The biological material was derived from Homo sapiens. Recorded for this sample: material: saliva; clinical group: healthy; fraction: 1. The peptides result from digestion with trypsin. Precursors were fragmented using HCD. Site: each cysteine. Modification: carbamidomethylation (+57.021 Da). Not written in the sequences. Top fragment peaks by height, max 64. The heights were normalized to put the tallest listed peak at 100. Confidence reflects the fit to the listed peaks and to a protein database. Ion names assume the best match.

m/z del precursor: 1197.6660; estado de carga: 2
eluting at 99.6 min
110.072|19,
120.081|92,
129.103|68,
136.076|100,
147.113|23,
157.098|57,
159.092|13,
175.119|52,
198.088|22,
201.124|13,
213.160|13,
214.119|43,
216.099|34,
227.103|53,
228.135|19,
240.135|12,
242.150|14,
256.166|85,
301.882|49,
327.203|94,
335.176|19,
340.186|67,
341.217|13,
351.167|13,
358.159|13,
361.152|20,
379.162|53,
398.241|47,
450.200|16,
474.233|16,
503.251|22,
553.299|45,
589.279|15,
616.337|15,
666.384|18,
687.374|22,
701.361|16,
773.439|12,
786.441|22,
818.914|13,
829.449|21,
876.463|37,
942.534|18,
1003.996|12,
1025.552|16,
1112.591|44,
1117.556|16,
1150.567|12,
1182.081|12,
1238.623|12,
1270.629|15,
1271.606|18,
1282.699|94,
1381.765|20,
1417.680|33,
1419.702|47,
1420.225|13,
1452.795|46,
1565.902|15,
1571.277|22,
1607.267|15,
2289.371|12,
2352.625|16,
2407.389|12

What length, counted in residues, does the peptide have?
The peptide has 23 residues.

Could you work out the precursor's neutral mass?
By the relation M = (m/z − 1.00728) × 2, M is 2393.317 Da.

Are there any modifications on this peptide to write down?
Yes, list carbamylation on the N-terminus.

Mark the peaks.
y1 (147.113); y3 (335.176); y10 (1025.552); y11 (1112.591); y13 (1282.699); y14 (1381.765); y15 (1452.795); y16 (1565.902); b1 (157.098); b2 (256.166); b3 (327.203); b5 (553.299); b6 (666.384); b7 (829.449); b8 (942.534); a1 (129.103); SGA-H2O internal (198.088); IS internal (201.124); SGA internal (216.099); PE internal (227.103); AVG internal (228.135); IQ internal (242.150); PEL internal (340.186); IAVG internal (341.217); PELY internal (503.251); PELYI internal (616.337); PELYIA internal (687.374); imm. H (110.072); imm. Y (136.076)

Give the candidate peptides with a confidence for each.
[Carbamyl]-IVAPELYIAVGISGAIQHLAGMK (confidence 0.99)

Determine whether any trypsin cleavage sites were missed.
None present.